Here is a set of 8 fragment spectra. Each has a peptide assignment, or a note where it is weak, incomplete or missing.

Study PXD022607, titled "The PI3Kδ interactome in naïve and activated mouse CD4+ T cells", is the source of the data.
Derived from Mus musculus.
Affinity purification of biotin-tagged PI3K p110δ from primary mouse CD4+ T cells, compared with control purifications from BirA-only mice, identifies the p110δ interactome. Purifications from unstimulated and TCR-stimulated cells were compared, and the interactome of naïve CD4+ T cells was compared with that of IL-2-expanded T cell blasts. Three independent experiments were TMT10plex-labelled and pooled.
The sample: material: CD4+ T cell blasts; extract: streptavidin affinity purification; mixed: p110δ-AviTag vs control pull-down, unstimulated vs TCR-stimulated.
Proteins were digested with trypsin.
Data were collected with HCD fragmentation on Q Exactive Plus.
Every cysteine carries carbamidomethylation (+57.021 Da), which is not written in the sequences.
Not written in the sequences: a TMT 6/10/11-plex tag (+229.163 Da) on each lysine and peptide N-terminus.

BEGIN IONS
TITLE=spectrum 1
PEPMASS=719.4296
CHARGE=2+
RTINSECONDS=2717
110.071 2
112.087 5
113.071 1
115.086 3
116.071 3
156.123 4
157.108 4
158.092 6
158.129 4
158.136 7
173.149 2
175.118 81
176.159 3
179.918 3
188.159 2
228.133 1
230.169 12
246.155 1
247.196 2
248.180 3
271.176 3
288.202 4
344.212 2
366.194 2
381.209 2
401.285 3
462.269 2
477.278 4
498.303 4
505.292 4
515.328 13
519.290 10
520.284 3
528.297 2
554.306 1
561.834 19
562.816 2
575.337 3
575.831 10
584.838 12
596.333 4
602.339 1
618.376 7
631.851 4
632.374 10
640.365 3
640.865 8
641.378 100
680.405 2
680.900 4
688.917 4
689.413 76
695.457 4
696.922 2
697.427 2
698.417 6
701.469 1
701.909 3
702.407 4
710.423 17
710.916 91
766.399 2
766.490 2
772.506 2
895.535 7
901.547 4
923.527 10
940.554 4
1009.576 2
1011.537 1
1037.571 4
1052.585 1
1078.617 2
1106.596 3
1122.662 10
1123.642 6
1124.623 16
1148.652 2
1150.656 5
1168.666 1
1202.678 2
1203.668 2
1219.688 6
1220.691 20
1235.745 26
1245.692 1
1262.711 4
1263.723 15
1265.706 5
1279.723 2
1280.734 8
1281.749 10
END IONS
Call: NKAENLLR and a sodium ion in place of a proton (+21.982 Da), position not fixed by the fragments
P(correct): 90%
Next best: none found
Protein: Phosphatidylinositol 3-kinase regulatory subunit alpha (Pik3r1, P26450)
Neutral mass: 1436.845 Da
Explained peaks: 710.916 -> parent-NH3^2 | 175.118 -> y1 | 710.423 -> parent-H2O^2 | 515.328 -> y4 | 230.169 -> tag ion | 519.290 -> b5^2 | 1122.662 -> a6 | 575.831 -> b6^2 | 632.374 -> b7^2 | 923.527 -> b4 | 895.535 -> a4 | 158.092 -> y1-NH3 | 1150.656 -> b6 | 112.087 -> Imm-R-NH3 | 157.108 -> y1-H2O | 288.202 -> y2 | 1037.571 -> b5 | 498.303 -> y4-NH3 | 401.285 -> y3 | 271.176 -> y2-NH3 | 1009.576 -> a5 | 344.212 -> b1 | 462.269 -> b4^2 | 772.506 -> b3 | 701.469 -> b2

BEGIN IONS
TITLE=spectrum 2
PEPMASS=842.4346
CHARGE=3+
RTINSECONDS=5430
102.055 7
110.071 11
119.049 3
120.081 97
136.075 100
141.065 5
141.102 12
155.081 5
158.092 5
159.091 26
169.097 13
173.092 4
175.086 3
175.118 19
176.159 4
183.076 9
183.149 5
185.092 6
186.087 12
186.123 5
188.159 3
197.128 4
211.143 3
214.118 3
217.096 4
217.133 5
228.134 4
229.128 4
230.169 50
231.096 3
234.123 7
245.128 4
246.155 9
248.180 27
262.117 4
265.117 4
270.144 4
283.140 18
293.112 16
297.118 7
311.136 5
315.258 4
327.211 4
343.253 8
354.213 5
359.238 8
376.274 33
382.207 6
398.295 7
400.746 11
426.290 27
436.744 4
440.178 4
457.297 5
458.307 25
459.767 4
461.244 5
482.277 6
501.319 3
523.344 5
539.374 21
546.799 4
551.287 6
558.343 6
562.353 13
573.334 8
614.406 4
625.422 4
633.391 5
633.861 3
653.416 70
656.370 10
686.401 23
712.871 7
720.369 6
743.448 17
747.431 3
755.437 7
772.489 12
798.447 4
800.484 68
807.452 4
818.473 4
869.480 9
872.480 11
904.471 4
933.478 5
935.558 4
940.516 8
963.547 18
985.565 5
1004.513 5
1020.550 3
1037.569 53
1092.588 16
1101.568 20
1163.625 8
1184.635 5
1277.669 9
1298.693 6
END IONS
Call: PVLNFYEANFPANVM(ox)DVIAR
P(correct): 99%
Next best: none found
Molecular formula: C113[13C]4H178N27[15N]O32S
Neutral mass: 2524.282 Da
Order not shown by the fragments: P1-V2, N13-V14
Explained peaks: 136.075 -> Imm-Y | 120.081 -> Imm-F | 653.416 -> b4 | 800.484 -> b5 | 1037.569 -> y10-CH4SO | 230.169 -> tag ion | 426.290 -> b2 | 458.307 -> y4 | 539.374 -> b3 | 1101.568 -> y10 | 175.118 -> y1 | 963.547 -> b6 | 283.140 -> int(PAN) | 1092.588 -> b7 | 293.112 -> int(YE) | 169.097 -> int(PA) | 141.102 -> int(PA-CO) | 772.489 -> a5 | 186.087 -> int(AN) | 656.370 -> y6-CH4SO | 869.480 -> y8-CH4SO | 246.155 -> y2 | 1277.669 -> b9 | 940.516 -> y9-CH4SO | 1163.625 -> b8 | 359.238 -> y3 | 573.334 -> y5 | 398.295 -> a2 | 234.123 -> int(NF-CO) | 755.437 -> y7-CH4SO | 102.055 -> Imm-E | 720.369 -> y6 | 551.287 -> y10^2 | 382.207 -> int(PANV) | 186.123 -> int(NV-CO) | 311.136 -> int(FY) | 1184.635 -> y11-CH4SO | 158.092 -> y1-NH3 | 1004.513 -> y9 | 933.478 -> y8 | 217.133 -> int(FP-CO) | 245.128 -> int(FP) | 625.422 -> a4 | 935.558 -> a6 | 262.117 -> int(NF) | 265.117 -> int(YE-CO) | 440.178 -> int(FYE) | 228.134 -> int(LN) | 229.128 -> y2-NH3 | 214.118 -> int(NV)

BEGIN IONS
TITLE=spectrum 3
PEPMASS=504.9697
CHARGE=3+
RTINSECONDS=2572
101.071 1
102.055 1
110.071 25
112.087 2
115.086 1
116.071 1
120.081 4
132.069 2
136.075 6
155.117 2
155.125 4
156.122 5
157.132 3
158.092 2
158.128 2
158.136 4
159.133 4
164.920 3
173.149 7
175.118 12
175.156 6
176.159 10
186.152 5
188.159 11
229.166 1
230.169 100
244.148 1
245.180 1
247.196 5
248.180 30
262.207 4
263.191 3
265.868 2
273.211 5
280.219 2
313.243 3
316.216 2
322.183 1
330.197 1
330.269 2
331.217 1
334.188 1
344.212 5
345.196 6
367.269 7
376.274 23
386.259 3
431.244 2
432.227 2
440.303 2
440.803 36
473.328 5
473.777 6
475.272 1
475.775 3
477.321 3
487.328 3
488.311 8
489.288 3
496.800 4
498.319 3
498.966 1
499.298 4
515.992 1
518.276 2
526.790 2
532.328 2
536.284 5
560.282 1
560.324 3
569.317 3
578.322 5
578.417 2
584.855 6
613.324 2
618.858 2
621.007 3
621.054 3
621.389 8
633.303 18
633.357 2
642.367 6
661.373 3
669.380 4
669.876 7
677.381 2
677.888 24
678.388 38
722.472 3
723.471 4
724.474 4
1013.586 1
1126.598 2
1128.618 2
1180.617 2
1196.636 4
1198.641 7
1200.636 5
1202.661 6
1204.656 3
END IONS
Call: NSSN(deam)FKK
P(correct): 95%
Next best: none found
Molecular formula: C59[13C]12H116N13[15N]3O19
Protein: Histone deacetylase 1 (Hdac1, O09106)
Neutral mass: 1511.887 Da
Order not shown by the fragments: none
Explained peaks: 230.169 -> tag ion | 440.803 -> y3^2 | 376.274 -> y1 | 633.303 -> b4 | 367.269 -> y2^2 | 344.212 -> b1 | 499.298 -> parent-NH3^3 | 120.081 -> Imm-F | 569.317 -> b6^2 | 498.319 -> y4^2 | 518.276 -> b3 | 431.244 -> b2 | 316.216 -> a1 | 498.966 -> parent-H2O^3

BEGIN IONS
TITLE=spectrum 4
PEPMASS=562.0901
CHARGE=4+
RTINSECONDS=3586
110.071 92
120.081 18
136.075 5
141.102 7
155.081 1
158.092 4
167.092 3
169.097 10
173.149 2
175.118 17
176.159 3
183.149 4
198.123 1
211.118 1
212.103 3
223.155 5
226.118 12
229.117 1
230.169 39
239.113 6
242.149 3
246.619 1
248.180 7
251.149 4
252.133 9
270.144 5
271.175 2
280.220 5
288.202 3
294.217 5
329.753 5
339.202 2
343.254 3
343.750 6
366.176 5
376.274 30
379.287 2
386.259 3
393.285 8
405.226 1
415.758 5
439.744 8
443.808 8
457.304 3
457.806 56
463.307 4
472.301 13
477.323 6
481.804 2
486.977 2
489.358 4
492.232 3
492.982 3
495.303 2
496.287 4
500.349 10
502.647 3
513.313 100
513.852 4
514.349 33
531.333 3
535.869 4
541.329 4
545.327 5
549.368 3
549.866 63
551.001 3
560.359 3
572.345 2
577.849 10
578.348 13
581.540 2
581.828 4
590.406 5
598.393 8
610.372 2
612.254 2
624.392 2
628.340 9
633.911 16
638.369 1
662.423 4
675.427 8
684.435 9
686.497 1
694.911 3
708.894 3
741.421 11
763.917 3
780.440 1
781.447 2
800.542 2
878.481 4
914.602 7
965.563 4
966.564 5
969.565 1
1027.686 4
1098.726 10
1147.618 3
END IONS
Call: KVVEIAPATHLDPQLR
P(correct): 99%
Next best: none found
Molecular formula: C96[13C]8H175N25[15N]2O27
Neutral mass: 2244.331 Da
Order not shown by the fragments: P13-Q14
Explained peaks: 513.313 -> y4 | 110.071 -> Imm-H | 549.866 -> b6^2 | 457.806 -> b4^2 | 230.169 -> tag ion | 514.349 -> b5^2 | 175.118 -> y1 | 633.911 -> b8^2 | 578.348 -> b12^3 | 226.118 -> int(PQ) | 741.421 -> y6 | 169.097 -> int(AP) | 1098.726 -> b6 | 684.435 -> b9^2 | 252.133 -> int(PAT-H2O) | 628.340 -> y5 | 439.744 -> y7^2 | 393.285 -> b3^2 | 598.393 -> b7^2 | 675.427 -> b9-H2O^2 | 914.602 -> b4 | 141.102 -> int(AP-CO) | 343.750 -> b2^2 | 239.113 -> int(TH) | 223.155 -> int(HL-CO) | 270.144 -> int(PAT) | 294.217 -> b1^2 | 366.176 -> int(HLD) | 251.149 -> int(HL) | 878.481 -> y7 | 496.287 -> y4-NH3 | 158.092 -> y1-NH3 | 1027.686 -> b5 | 242.149 -> int(QL) | 1147.618 -> y10 | 288.202 -> y2 | 339.202 -> int(PQL) | 271.175 -> y2-NH3 | 495.303 -> y4-H2O | 211.118 -> int(TH-CO) | 229.117 -> int(VE) | 198.123 -> int(PQ-CO) | 686.497 -> b2

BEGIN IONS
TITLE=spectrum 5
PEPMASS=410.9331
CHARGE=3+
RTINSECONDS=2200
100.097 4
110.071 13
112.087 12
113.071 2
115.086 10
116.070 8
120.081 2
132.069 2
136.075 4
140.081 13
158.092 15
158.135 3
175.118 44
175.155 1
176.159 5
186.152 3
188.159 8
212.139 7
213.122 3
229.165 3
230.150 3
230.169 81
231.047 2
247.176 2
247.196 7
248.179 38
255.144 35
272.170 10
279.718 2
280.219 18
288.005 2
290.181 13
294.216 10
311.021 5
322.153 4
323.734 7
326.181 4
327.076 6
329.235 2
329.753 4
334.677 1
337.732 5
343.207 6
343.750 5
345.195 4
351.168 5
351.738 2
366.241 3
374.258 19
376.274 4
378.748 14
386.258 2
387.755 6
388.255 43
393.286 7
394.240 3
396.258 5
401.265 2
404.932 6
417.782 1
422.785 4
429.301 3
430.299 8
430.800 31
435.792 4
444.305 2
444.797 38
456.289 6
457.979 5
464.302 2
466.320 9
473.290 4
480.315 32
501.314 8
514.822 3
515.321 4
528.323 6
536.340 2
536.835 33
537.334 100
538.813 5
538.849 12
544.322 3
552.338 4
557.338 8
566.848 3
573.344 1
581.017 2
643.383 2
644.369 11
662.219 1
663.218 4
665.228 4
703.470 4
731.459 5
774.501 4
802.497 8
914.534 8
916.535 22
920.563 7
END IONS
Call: KSGRAPR selected as M+1
P(correct): 80%
Next best: VKTTAPR, probability 5%; something unlisted, probability 15%
More than one peptide fits the precursor and some of the fragments.
Neutral mass: 1229.777 Da (M+1 peak)
Explained peaks, assuming the first: 230.169 -> tag ion | 175.118 -> y1 | 255.144 -> y2-NH3 | 158.092 -> y1-NH3 | 112.087 -> Imm-R-NH3 | 272.170 -> y2 | 294.216 -> b1^2 | 343.207 -> y3 | 337.732 -> b2^2 | 326.181 -> y3-NH3 | 366.241 -> b3^2

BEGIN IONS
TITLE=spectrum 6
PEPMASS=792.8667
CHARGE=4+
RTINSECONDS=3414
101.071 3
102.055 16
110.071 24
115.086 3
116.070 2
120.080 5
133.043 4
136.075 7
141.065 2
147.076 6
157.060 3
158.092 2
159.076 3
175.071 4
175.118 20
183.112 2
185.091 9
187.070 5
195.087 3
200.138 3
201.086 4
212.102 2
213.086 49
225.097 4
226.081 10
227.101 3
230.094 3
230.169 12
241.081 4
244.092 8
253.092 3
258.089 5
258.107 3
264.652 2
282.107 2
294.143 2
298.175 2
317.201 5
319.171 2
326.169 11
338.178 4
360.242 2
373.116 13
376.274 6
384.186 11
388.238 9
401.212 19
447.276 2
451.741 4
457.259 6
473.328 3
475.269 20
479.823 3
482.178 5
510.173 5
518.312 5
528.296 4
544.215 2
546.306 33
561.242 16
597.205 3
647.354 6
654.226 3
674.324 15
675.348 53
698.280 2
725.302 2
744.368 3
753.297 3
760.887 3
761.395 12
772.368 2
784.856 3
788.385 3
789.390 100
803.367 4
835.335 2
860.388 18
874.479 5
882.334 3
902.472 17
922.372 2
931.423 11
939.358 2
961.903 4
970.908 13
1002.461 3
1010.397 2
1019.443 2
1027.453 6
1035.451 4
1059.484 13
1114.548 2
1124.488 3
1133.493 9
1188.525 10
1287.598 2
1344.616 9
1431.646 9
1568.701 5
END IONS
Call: SASAENIPDLPCDHSGVEGAAGELCPER selected as M+1
P(correct): 99%
Next best: none found
Molecular formula: C127[13C]4H208N37[15N]O49S2
Protein: Biotin--protein ligase (Hlcs, Q920N2)
Neutral mass: 3167.438 Da (M+1 peak)
Order not shown by the fragments: P8-D9, P11-D13, P26-E27
Explained peaks: 789.390 -> b6 | 675.348 -> b5 | 213.086 -> int(PD) | 546.306 -> b4 | 110.071 -> Imm-H | 175.118 -> y1 | 475.269 -> b3 | 401.212 -> y3 | 860.388 -> y7 | 902.472 -> b7 | 102.055 -> Imm-E | 561.242 -> y4 | 674.324 -> y5 | 1059.484 -> y10 | 373.116 -> int(PCD) | 970.908 -> y18^2 | 230.169 -> tag ion | 761.395 -> a6 | 384.186 -> y3-NH3 | 326.169 -> int(IPD) | 931.423 -> y8 | 226.081 -> int(EN-H2O) | 1188.525 -> y11 | 185.091 -> int(PD-CO) | 1431.646 -> y14 | 1344.616 -> y13 | 388.238 -> b2 | 1133.493 -> y21^2 | 244.092 -> int(EN) | 647.354 -> a5 | 457.259 -> b3-H2O | 1027.453 -> y19^2 | 874.479 -> a7 | 317.201 -> b1 | 187.070 -> int(EG) | 258.089 -> int(PC) | 510.173 -> int(PCDH) | 1568.701 -> y15 | 518.312 -> a4 | 961.903 -> y18-H2O^2 | 225.097 -> int(HS) | 803.367 -> y6 | 528.296 -> b4-H2O | 201.086 -> int(AE) | 133.043 -> Imm-C(cam) | 597.205 -> int(PCDHS) | 227.101 -> int(PE) | 258.107 -> int(EGA) | 1002.461 -> y9 | 654.226 -> int(PCDHSG) | 159.076 -> int(AS) | 784.856 -> y15^2 | 253.092 -> int(DH) | 230.094 -> int(PC-CO) | 1124.488 -> y21-H2O^2 | 360.242 -> a2 | 772.368 -> b6-NH3 | 698.280 -> int(PDLPCD) | 544.215 -> y4-NH3 | 1287.598 -> y12 | 1114.548 -> b9 | 447.276 -> a3 | 158.092 -> y1-NH3 | 141.065 -> int(AS-H2O)

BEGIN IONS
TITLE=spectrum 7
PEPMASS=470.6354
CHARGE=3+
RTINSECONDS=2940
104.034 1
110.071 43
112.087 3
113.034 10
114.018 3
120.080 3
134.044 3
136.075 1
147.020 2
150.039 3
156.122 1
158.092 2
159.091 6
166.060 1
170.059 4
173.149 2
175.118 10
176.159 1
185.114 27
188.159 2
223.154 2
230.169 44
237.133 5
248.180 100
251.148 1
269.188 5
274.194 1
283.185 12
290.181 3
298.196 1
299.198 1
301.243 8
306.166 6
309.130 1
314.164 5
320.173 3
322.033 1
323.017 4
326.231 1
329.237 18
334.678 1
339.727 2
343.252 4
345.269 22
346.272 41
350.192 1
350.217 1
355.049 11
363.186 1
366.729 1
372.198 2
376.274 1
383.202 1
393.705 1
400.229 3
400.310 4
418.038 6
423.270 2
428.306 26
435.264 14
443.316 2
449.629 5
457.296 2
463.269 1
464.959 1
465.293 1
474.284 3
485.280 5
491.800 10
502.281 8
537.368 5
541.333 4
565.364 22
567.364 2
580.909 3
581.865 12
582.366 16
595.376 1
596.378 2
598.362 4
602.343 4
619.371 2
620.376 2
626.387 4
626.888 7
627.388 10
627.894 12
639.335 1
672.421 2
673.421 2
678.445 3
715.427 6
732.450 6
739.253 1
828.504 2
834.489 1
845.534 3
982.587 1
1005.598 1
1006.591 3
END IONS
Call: VVHLE(me)GKR
P(correct): 90%
Next best: none found
Molecular formula: C58[13C]8H114N16[15N]2O15
Protein: Envoplakin (Evpl, Q9D952)
Neutral mass: 1408.884 Da
Order not shown by the fragments: E5-K7
Explained peaks: 230.169 -> tag ion | 110.071 -> Imm-H | 428.306 -> b2 | 565.364 -> b3 | 329.237 -> b1 | 283.185 -> b3^2 | 175.118 -> y1 | 491.800 -> y6^2 | 301.243 -> a1 | 715.427 -> y4-NH3 | 732.450 -> y4 | 537.368 -> a3 | 541.333 -> y7^2 | 400.310 -> a2 | 845.534 -> y5 | 112.087 -> Imm-R-NH3 | 678.445 -> b4 | 339.727 -> b4^2 | 158.092 -> y1-NH3 | 423.270 -> y5^2 | 828.504 -> y5-NH3 | 982.587 -> y6 | 465.293 -> parent-NH3^3 13C | 464.959 -> parent-NH3^3 | 366.729 -> y4^2 | 350.217 -> int(VHL)

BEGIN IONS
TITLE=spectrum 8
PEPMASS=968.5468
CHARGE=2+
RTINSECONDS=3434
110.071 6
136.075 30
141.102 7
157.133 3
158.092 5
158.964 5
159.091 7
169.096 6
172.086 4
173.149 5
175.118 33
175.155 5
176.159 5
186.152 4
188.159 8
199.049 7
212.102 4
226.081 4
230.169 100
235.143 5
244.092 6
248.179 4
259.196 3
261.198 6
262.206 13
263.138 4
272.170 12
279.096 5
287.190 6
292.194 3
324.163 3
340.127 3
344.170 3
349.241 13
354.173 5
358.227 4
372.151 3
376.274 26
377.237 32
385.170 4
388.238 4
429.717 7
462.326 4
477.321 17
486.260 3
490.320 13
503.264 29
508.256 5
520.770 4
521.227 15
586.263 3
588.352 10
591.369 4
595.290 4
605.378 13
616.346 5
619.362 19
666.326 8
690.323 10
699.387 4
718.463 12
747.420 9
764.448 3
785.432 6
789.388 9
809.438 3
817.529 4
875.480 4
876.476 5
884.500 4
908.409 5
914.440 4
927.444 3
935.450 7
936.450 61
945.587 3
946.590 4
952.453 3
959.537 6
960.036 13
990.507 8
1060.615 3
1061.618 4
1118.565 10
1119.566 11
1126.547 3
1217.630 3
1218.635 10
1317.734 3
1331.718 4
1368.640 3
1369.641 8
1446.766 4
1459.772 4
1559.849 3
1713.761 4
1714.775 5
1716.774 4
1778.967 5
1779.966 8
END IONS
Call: FLEQQN(deam)QVLETK
P(correct): 65%
Next best: FLEQQ(deam)NQVLETK, probability 25%
Too few site-determining ions to place the modification firmly.
Protein: Keratin, type II cytoskeletal 72 (Krt72, Q6IME9)
Neutral mass: 1935.079 Da
Explained peaks, assuming the first: 230.169 -> tag ion | 377.237 -> b1 | 376.274 -> y1 | 619.362 -> b3 | 477.321 -> y2 | 349.241 -> a1 | 490.320 -> b2 | 960.036 -> parent-NH3^2 | 1119.566 -> b7 13C | 588.352 -> y3-H2O | 1118.565 -> b7 | 747.420 -> b4 | 990.507 -> b6 | 959.537 -> parent-H2O^2 | 876.476 -> b5 13C | 462.326 -> a2 | 875.480 -> b5 | 591.369 -> a3 | 1446.766 -> y10 | 1459.772 -> b10 | 1217.630 -> b8 | 1317.734 -> y9 | 1559.849 -> y11 | 372.151 -> int(QQN(deam))